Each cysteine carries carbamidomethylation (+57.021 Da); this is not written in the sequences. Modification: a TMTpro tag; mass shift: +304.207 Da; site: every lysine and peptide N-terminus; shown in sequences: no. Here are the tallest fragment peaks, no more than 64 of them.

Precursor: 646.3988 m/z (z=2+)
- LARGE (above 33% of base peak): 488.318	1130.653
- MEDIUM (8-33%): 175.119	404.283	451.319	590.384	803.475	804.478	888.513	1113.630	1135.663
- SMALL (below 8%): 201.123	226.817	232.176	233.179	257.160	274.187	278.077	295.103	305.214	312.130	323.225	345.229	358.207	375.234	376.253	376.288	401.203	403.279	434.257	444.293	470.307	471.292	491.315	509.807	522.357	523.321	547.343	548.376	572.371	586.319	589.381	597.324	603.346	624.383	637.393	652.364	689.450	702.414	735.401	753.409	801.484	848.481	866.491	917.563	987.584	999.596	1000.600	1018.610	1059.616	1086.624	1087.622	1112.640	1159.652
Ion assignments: 175.119 is y1 +R; 274.187 is y2 +V; 375.234 is y3 +T; 488.318 is y4 +L; 603.346 is y5 +D; 702.414 is y6 +V; 801.484 is y7 +V; 888.513 is y8 +S; 404.283 is b1 +V; 491.315 is b2 +S; 590.384 is b3 +V; 689.450 is b4 +V; 804.478 is b5 +D; 917.563 is b6 +L; 1018.610 is b7 +T; 257.160 is y2-NH3; 358.207 is y3-NH3; 470.307 is y4-H2O; 471.292 is y4-NH3; 586.319 is y5-NH3; 572.371 is b3-H2O; 1000.600 is b7-H2O; 376.288 is a1; 637.393 is prec-H2O^2; 201.123 is int TV; 401.203 is int SVVD; 305.214 is intact tag
Hits:
- VSVVDLTVR [0.99]
Mods: only the fixed ones
Elemental formula: C51[13C]7H103N13[15N]2O17
Calculated monoisotopic mass: 1290.7832 Da
Precursor mass error: -0.1 ppm
Share of listed intensity explained: 47%
Cleavages seen: 8 of 8
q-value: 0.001
Neutral mass: 1290.783 Da
Residues whose order the peaks leave open: none

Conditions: The proteins had been digested by trypsin. The mass spectrometer was Orbitrap Fusion Lumos.